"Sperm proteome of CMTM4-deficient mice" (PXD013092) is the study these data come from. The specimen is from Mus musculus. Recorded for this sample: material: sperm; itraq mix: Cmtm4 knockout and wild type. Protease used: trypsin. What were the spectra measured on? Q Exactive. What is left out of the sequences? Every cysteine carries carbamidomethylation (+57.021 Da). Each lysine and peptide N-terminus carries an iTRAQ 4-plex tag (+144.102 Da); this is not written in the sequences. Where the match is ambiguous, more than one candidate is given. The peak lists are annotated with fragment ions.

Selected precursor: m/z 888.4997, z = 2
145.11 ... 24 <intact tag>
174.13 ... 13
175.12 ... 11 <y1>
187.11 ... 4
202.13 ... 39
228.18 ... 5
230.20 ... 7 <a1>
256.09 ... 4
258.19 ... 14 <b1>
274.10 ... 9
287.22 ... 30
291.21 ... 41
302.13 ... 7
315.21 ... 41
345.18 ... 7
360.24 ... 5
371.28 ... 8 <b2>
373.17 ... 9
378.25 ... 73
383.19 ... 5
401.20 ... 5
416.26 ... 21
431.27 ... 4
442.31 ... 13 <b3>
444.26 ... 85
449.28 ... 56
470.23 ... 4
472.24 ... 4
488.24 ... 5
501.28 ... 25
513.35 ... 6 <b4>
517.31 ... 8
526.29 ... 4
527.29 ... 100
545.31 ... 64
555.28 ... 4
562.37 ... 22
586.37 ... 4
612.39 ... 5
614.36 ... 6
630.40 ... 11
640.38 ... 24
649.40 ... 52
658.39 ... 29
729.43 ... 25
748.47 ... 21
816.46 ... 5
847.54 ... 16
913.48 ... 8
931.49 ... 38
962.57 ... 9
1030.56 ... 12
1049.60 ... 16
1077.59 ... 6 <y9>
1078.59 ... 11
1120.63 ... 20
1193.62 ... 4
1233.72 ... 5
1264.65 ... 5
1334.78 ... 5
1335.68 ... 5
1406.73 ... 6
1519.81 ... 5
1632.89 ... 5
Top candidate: LLAAADQFNIMGIVR (very likely, 90%)
Chemical formula: C77[13C]3H134N21[15N]O21S
Theoretical neutral mass: 1774.9886 Da
Explained intensity: 8%
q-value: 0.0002